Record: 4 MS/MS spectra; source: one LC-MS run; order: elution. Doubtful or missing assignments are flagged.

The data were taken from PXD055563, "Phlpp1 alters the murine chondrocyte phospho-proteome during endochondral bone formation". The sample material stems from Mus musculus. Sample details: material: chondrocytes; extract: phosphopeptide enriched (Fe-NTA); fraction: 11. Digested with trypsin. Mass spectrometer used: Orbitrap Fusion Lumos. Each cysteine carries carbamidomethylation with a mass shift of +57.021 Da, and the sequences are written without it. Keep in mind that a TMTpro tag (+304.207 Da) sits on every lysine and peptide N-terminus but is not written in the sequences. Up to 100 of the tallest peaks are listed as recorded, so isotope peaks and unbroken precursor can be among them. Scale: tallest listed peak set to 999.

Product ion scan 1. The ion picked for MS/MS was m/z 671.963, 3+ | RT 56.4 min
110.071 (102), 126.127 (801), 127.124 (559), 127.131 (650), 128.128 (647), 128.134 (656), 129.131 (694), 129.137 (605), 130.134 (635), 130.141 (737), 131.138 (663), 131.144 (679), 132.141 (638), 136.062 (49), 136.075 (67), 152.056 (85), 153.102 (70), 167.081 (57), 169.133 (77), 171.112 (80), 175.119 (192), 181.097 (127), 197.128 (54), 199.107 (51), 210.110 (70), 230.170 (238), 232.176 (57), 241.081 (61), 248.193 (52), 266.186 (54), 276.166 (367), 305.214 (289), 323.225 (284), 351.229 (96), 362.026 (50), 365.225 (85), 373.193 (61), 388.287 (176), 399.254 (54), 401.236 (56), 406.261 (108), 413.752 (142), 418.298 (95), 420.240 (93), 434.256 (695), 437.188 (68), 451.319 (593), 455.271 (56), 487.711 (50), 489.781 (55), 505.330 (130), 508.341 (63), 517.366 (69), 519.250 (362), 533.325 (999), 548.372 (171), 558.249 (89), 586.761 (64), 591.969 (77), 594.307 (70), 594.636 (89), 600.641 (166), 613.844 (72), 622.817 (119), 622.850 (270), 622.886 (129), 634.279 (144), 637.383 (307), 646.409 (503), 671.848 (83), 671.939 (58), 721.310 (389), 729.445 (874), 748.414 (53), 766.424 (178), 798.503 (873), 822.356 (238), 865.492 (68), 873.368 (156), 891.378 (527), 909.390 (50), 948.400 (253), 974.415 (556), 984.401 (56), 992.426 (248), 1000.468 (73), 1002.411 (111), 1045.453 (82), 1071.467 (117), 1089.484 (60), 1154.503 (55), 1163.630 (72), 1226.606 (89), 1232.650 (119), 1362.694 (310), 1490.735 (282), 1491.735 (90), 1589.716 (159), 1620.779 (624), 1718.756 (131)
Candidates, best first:
#1 EVLT[Phospho]PTS[Phospho]TSDNETR (0.80)
#2 EVLT[Phospho]PT[Phospho]STSDNETR (0.15)
Same sequence; the site is what is uncertain.
Measured neutral mass: 2012.867 Da
Ions assigned (first sequence):
- 533.33: b2
- 729.45: b4-98
- 126.13: reporter ion
- 130.14: reporter ion
- 434.26: b1
- 129.13: reporter ion
- 131.14: reporter ion
- 131.14: reporter ion
- 128.13: reporter ion
- 127.13: reporter ion
- 128.13: reporter ion
- 132.14: reporter ion
- 130.13: reporter ion
- 129.14: reporter ion
- 127.12: reporter ion
- 891.38: y8-98
- 646.41: b3
- 721.31: y6
- 276.17: y2
- 519.25: y4
- 305.21: cleaved tag
- 992.43: y9-98
- 822.36: y7
- 175.12: y1
- 634.28: y5
- 505.33: a2
- 406.26: a1
- 1089.48: y10-98

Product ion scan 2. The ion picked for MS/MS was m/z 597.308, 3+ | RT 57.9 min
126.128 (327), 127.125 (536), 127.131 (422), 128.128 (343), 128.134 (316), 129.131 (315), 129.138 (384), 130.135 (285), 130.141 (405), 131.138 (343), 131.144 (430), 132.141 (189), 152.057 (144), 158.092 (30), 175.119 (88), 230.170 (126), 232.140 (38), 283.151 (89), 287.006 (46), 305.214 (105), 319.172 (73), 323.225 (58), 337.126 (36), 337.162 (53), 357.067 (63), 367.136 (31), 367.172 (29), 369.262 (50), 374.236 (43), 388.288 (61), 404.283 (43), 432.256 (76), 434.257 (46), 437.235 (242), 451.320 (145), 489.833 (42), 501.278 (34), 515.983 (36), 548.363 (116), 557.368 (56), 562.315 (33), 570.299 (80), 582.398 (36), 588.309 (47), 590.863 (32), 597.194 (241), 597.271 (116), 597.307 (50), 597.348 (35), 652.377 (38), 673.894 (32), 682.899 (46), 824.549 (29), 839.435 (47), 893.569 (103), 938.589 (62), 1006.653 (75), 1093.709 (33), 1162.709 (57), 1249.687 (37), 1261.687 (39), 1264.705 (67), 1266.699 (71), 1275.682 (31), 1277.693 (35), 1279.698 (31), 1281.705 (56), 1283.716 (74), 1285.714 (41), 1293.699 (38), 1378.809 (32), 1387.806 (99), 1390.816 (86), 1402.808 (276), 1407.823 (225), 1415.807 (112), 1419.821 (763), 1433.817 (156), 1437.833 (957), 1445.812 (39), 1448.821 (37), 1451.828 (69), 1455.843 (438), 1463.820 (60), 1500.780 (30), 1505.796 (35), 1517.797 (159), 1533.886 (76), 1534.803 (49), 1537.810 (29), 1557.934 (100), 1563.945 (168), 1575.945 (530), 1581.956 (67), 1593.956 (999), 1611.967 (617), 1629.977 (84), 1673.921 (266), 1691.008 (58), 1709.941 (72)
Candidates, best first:
#1 KSS[Phospho]ISS[Phospho]ISGR (0.55)
#2 KSS[Phospho]IS[Phospho]SISGR (0.25)
#3 KSSIS[Phospho]S[Phospho]ISGR (0.05)
Same sequence; the site is what is uncertain.
Measured neutral mass: 1788.902 Da
Ions assigned (first sequence):
- 127.13: reporter ion
- 131.14: reporter ion
- 127.13: reporter ion
- 130.14: reporter ion
- 129.14: reporter ion
- 128.13: reporter ion
- 131.14: reporter ion
- 126.13: reporter ion
- 128.13: reporter ion
- 129.13: reporter ion
- 130.14: reporter ion
- 132.14: reporter ion
- 305.21: cleaved tag
- 893.57: b3-98
- 175.12: y1
- 432.26: y4
- 1006.65: b4-98
- 319.17: y3
- 369.26: b1^2
- 597.31: parent^3
- 588.31: y6-98
- 232.14: y2
- 501.28: y5-98
- 158.09: y1-17
- 824.55: b2

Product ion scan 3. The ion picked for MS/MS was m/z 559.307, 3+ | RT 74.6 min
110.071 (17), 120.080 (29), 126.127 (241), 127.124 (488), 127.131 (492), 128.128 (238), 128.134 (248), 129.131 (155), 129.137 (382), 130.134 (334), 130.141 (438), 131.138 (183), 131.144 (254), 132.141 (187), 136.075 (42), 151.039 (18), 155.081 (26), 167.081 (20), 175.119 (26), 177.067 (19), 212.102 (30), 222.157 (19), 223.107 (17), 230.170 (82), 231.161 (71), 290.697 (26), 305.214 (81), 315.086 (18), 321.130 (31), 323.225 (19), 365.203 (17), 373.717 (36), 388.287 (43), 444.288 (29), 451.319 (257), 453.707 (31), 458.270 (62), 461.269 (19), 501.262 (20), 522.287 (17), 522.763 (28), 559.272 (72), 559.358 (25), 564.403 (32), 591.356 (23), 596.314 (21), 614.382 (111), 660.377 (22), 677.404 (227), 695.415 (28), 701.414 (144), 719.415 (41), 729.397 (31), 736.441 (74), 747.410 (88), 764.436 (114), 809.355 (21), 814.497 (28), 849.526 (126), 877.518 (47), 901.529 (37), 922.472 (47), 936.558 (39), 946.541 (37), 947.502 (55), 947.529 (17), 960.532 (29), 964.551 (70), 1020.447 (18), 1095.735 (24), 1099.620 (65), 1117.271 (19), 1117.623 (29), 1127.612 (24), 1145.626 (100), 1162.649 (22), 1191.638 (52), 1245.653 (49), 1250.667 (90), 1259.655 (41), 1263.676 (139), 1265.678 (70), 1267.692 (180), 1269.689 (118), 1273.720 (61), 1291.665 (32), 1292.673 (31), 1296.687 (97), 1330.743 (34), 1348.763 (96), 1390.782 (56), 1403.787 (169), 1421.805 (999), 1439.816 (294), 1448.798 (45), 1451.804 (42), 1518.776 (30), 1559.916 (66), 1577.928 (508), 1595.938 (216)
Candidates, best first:
#1 RFS[Phospho]SLSYK (0.80)
#2 RFSS[Phospho]LSYK (0.20)
Same sequence; the site is what is uncertain.
Measured neutral mass: 1674.899 Da
Ions assigned (first sequence):
- 127.13: reporter ion
- 127.12: reporter ion
- 130.14: reporter ion
- 129.14: reporter ion
- 130.13: reporter ion
- 451.32: y1
- 131.14: reporter ion
- 128.13: reporter ion
- 126.13: reporter ion
- 128.13: reporter ion
- 677.40: b3-98
- 132.14: reporter ion
- 131.14: reporter ion
- 129.13: reporter ion
- 701.41: y3
- 764.44: b4-98
- 614.38: y2
- 305.21: cleaved tag
- 231.16: b1^2
- 964.55: b6-98
- 877.52: b5-98
- 136.08: imm. Y
- 901.53: y5
- 1117.62: y7-98
- 120.08: imm. F
- 814.50: y4
- 522.76: b6-18^2
- 1127.61: b7-98
- 591.36: b2-17

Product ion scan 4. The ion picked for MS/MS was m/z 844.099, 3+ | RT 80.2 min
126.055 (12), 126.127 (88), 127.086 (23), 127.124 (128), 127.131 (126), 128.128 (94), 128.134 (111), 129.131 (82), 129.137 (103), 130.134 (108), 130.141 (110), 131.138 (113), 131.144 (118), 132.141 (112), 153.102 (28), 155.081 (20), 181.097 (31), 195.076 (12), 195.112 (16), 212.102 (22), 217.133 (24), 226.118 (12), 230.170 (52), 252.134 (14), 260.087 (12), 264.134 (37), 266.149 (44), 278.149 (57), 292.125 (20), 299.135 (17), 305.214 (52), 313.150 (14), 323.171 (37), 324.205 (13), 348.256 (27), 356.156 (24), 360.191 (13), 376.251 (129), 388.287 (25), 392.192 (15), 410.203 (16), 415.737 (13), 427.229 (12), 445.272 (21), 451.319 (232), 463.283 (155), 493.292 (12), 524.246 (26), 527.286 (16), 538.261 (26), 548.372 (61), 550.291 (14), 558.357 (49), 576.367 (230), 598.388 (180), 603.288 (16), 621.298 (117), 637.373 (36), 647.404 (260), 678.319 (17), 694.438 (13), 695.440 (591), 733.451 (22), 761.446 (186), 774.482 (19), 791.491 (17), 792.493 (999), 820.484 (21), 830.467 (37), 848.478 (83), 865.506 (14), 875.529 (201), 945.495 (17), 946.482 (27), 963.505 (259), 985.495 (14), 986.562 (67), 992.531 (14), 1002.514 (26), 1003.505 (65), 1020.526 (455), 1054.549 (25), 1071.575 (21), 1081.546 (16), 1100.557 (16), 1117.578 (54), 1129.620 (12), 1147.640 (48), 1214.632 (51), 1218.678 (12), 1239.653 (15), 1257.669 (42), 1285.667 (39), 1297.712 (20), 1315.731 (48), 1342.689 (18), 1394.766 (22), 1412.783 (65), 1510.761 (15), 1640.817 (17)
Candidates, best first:
#1 ASIANSDGPPAGSQT[Phospho]PPFK (0.95)
#2 ASIANSDGPPAGS[Phospho]QTPPFK (0.05)
Same sequence; the site is what is uncertain.
Measured neutral mass: 2529.275 Da
Residues whose order the peaks leave open: S13-T15
Ions assigned (first sequence):
- 792.49: y4
- 695.44: y3
- 1020.53: b8
- 647.40: b4
- 963.51: b7
- 451.32: y1
- 576.37: b3
- 875.53: y5-98
- 761.45: b5
- 598.39: y2
- 463.28: b2
- 376.25: b1
- 127.12: reporter ion
- 127.13: reporter ion
- 131.14: reporter ion
- 131.14: reporter ion
- 132.14: reporter ion
- 128.13: reporter ion
- 130.14: reporter ion
- 130.13: reporter ion
- 129.14: reporter ion
- 128.13: reporter ion
- 126.13: reporter ion
- 848.48: b6
- 129.13: reporter ion
- 1003.51: b8-17
- 1412.78: y11-98
- 548.37: a3
- 1117.58: b9
- 305.21: cleaved tag
- 1214.63: b10
- 558.36: b3-18
- 1147.64: y8-98
- 1315.73: y10-98
- 266.15: internal-PPA
- 1257.67: a11
- 1285.67: b11
- 323.17: internal-GPPA
- 830.47: b6-18
- 348.26: a1
- 946.48: b7-17
- 538.26: internal-PPAGSQ
- 1002.51: b8-18
- 127.09: internal-GP-28
- 733.45: a5
- 820.48: a6
- 445.27: b2-18
- 155.08: internal-GP
- 774.48: y4-18
- 1342.69: b12
- 1640.82: b15-98
- 945.50: b7-18
- 410.20: internal-PPAGS
- 195.11: internal-PP
- 1100.56: b9-17
- 1510.76: y11
- 252.13: internal-GPP
- 992.53: a8
- 313.15: internal-PAGS
- 226.12: internal-PAG
- 1218.68: y9-98
- 260.09: internal-SDG